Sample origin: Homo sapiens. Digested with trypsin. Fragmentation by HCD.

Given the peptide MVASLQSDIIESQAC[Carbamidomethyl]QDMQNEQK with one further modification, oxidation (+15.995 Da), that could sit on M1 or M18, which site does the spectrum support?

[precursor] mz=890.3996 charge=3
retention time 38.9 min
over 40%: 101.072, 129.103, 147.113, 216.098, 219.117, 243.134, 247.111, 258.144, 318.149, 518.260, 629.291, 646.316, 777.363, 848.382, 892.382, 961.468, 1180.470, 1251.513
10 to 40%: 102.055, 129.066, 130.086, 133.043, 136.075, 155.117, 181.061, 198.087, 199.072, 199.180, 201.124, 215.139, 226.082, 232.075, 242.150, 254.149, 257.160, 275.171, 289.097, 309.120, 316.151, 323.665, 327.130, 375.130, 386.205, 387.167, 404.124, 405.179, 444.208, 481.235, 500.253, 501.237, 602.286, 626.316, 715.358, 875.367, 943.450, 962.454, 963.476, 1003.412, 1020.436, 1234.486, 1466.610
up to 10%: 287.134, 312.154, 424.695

M1, not M18, is consistent with b2 at 247.111, b3 at 318.149 and b8 at 848.382. The site is M1, that is, M[Oxidation]VASLQSDIIESQAC[Carbamidomethyl]QDMQNEQK.

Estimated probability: 99%
Fragment matches: 147.113 y1 +K; 275.171 y2 +Q; 323.665 y5^2+ +QNE; 777.363 y6 +M; 892.382 y7 +D; 1020.436 y8 +Q; 1180.470 y9 +C[Carbamidomethyl]; 1251.513 y10 +A; 1466.610 y12 +SQ; 247.111 b2 +M[Oxidation]V; 318.149 b3 +A; 405.179 b4 +S; 518.260 b5 +L; 646.316 b6 +Q; 848.382 b8 +SD; 961.468 b9 +I; 129.103 y1-18; 130.086 y1-17; 257.160 y2-18; 258.144 y2-17; 386.205 y3-18; 501.237 y4-17; 875.367 y7-17; 1003.412 y8-17; 1234.486 y10-17; 254.149 b3-64; 387.167 b4-18; 500.253 b5-18; 629.291 b6-17; 715.358 b7-18; 943.450 b9-18; 219.117 a2; 198.087 QS-18 internal; 201.124 SL internal; 215.139 IE-28 internal; 216.098 QS internal; 232.075 AC[Carbamidomethyl] internal; 242.150 LQ internal; 243.134 IE internal; 287.134 SQA internal; 289.097 C[Carbamidomethyl]Q internal; 316.151 SDI internal; 375.130 QDM internal; 404.124 C[Carbamidomethyl]QD internal; 444.208 LQSD internal; 101.072 immonium Q; 102.055 immonium E; 133.043 immonium C(cam)